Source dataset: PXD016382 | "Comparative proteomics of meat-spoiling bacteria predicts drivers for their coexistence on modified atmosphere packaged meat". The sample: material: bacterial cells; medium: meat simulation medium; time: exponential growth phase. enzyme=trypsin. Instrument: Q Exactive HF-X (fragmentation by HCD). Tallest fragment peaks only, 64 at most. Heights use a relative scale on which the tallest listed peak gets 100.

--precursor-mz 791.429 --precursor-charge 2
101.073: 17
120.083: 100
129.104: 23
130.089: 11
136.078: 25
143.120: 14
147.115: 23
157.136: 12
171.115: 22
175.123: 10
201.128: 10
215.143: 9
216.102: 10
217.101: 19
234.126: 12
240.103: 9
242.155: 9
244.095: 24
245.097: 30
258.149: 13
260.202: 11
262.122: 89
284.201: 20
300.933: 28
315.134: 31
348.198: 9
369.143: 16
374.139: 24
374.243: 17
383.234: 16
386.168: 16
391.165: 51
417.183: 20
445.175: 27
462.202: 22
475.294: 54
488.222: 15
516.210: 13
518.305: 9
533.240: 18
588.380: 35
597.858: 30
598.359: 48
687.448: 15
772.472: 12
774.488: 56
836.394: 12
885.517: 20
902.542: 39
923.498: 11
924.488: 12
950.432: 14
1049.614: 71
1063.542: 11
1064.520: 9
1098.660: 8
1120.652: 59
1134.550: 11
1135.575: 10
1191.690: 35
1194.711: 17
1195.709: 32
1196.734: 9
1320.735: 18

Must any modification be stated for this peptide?
No.

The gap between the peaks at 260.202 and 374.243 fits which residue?
The residue mass of asparagine (N) is 114.043, which matches the gap of 114.041.

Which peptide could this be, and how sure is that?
{"FNEAAFQSVITNLK": "99%"}

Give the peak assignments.
imm Q = 101.073, imm F = 120.083, y1-H2O = 129.104, y1-NH3 = 130.089, y1 = 147.115, internal IT = 215.143, internal QS = 216.102, a2 = 234.126, internal NE = 244.095, b2-NH3 = 245.097, y2 = 260.202, b2 = 262.122, internal NEA = 315.134, b3-NH3 = 374.139, y3 = 374.243, b3 = 391.165, b4-NH3 = 445.175, b4 = 462.202, y4 = 475.294, b5 = 533.240, y5 = 588.380, y6 = 687.448, y7 = 774.488, y8-NH3 = 885.517, y8 = 902.542, y9 = 1049.614, y10 = 1120.652, y11 = 1191.690, y12 = 1320.735

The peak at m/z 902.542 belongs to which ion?
For m/z 902.542, the assignment is y8: the last 8 residues (QSVITNLK), charge 1+.

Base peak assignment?
m/z 120.083 is labelled imm F, which refers to the immonium ion of phenylalanine.

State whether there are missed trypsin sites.
There are none.

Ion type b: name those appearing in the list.
b2, b3, b4 and b5.